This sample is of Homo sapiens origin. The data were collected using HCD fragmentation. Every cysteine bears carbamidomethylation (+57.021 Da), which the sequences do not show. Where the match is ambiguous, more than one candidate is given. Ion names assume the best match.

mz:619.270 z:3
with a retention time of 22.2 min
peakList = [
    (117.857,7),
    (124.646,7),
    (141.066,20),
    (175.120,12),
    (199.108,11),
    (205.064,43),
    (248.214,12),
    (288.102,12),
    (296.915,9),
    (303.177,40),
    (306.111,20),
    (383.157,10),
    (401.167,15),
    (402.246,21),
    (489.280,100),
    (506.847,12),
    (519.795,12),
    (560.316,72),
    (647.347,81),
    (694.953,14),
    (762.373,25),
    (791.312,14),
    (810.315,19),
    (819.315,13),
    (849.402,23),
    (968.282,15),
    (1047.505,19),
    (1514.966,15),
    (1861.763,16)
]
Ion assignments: 175.120 = y1+; 303.177 = y2+; 402.246 = y3+; 489.280 = y4+; 560.316 = y5+; 647.347 = y6+; 762.373 = y7+; 849.402 = y8+; 1047.505 = y10+; 205.064 = b2+; 306.111 = b3+; 141.066 = b2-CH4SO+; 288.102 = b3-H2O+; 199.108 = int(PT); 401.167 = int(PTSD)
Top candidate: M[Oxidation]GTASGSNSPTSDSASVQR (strong)
Chemical formula: C70H118N24O33S
Calculated monoisotopic mass: 1854.8014 Da
Intensity explained: 75%
Organism: Homo sapiens
Stretches of unproven order: M1-G2, A4-S9, P10-T11